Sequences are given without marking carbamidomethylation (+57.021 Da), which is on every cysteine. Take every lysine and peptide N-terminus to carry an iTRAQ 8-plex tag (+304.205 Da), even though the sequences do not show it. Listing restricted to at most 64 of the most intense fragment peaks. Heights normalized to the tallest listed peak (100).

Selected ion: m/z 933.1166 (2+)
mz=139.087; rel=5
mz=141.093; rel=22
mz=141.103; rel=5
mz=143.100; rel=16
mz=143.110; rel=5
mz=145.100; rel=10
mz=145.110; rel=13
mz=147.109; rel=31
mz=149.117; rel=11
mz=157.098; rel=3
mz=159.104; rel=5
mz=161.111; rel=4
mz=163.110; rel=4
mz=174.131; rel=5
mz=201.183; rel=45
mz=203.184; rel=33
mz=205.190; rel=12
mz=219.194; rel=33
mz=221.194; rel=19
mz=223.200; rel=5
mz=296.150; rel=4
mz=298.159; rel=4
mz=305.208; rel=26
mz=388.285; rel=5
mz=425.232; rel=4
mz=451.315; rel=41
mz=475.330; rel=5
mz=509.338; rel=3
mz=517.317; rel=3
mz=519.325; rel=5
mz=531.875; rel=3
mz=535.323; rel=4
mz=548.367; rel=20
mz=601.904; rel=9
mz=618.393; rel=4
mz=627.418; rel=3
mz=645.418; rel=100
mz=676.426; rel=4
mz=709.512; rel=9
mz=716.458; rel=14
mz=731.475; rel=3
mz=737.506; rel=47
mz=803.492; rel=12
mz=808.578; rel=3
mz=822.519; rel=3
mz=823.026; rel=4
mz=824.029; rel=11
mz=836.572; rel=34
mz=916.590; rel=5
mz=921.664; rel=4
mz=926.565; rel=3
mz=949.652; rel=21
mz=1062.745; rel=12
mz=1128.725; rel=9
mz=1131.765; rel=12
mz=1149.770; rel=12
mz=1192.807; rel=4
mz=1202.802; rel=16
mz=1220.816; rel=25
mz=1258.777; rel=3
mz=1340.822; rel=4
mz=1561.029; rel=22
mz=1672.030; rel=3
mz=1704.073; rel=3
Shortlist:
1. KVIISAPPK - 99%
PTMs: only the fixed ones | Chemical formula: C66[13C]21H153N20[15N]3O20 | Calculated mass: 1864.2278 Da | Matched intensity: 52% | Backbone bonds with an ion: 8 of 8 | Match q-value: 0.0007 | Order not fixed by the main ion series: none
Peak labels: 645.418 = y3, 737.506 = b1, 451.315 = y1, 836.572 = b2, 305.208 = intact tag, 1220.816 = b6, 949.652 = b3, 548.367 = y2, 1202.802 = b6-H2O, 716.458 = y4, 1149.770 = b5, 803.492 = y5, 1062.745 = b4, 1131.765 = b5-H2O, 1128.725 = y8, 709.512 = a1, 601.904 = b6-H2O 2+, 921.664 = a3, 808.578 = a2, 531.875 = b4 2+

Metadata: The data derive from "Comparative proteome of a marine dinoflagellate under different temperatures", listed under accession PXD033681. organism=Prorocentrum donghaiense. Conditions of this sample: material: cells; medium: K medium in filtered seawater (30 psu); itraq mix: 19, 22, 25 and 28 °C, two biological replicates each. Protease: trypsin. Instrument: Q Exactive (fragmentation by HCD).